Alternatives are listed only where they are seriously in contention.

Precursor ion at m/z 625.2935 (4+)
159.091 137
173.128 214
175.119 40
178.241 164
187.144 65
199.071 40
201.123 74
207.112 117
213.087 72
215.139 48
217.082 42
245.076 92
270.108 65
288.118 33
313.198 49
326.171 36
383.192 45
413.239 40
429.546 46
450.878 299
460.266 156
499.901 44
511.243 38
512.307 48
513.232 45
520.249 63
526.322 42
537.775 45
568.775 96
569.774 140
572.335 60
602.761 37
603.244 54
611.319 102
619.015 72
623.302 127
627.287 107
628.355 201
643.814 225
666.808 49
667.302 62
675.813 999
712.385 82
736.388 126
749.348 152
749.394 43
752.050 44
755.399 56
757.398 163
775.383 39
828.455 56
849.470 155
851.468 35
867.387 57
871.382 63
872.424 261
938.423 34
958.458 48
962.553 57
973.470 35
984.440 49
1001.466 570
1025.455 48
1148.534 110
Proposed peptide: [+43.0058]-LRFPAEDEFPDLSAHNNHM[+15.9949]AK
Chance of being right: 0.85
Modifications: carbamylation on the N-terminus and oxidation on M19
Mass error: +0.2 ppm
Intensity explained: 65%
Backbone bonds with an ion: 12 of 20
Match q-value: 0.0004
Source protein: Creatine kinase B-type (CKB, P12277)
Position in protein: 12-32
Organism: Homo sapiens
Neutral mass: 2497.145 Da
Ions assigned: {"675.813": "y12++", "1001.466": "b8", "450.878": "y12+++", "872.424": "b7", "643.814": "y12-CH4SO++", "628.355": "b5", "757.398": "b6", "460.266": "b3", "749.348": "y13++", "569.774": "y10++", "623.302": "b10++", "1148.534": "b9", "627.287": "y11++", "245.076": "int ED", "201.123": "y2-NH3", "213.087": "int PD", "871.382": "y15++", "667.302": "y12-NH3++", "867.387": "y7", "984.440": "b8-NH3", "666.808": "y12-H2O++", "313.198": "b2", "1025.455": "y9", "513.232": "y9++", "537.775": "y10-CH4SO++", "499.901": "y13+++", "217.082": "int ED-CO", "326.171": "int PDL", "973.470": "a8", "938.423": "y8"}

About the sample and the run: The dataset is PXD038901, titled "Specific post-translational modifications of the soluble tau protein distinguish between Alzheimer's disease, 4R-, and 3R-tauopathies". Derived from Homo sapiens. Recorded for this sample: material: post mortem brain cortex. The proteins underwent trypsin digestion. The instrument in this experiment was Orbitrap Fusion Lumos; ions were fragmented by HCD.